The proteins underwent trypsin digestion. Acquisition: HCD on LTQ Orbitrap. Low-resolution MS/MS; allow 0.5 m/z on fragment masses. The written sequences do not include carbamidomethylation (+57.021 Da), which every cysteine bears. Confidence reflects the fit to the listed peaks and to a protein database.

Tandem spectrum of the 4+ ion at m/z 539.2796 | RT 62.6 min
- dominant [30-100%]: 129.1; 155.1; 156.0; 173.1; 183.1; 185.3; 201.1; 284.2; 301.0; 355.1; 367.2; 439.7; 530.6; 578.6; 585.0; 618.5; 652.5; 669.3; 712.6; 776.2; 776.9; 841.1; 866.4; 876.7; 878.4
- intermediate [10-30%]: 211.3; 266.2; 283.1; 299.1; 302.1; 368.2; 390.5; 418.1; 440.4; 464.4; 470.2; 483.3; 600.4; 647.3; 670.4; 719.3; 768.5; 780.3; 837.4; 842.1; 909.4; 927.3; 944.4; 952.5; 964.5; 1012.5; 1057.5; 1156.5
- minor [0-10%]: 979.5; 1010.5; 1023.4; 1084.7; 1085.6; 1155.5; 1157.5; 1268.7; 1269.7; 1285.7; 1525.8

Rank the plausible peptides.
EATTAEQLRPLFQQADAKH
Confidence: confident

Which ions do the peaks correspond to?
156.0 (y1) | 284.2 (y2) | 355.1 (y3) | 470.2 (y4) | 669.3 (y6) | 944.4 (y8) | 1057.5 (y9) | 712.6 (y12++) | 776.2 (y13++) | 841.1 (y14++) | 876.7 (y15++) | 585.0 (y15+++) | 618.5 (y16+++) | 201.1 (b2) | 266.2 (y2-H2O) | 780.3 (y7-NH3) | 183.1 (b2-H2O) | 173.1 (a2) | 647.3 (y11-NH3++ or y11-H2O++)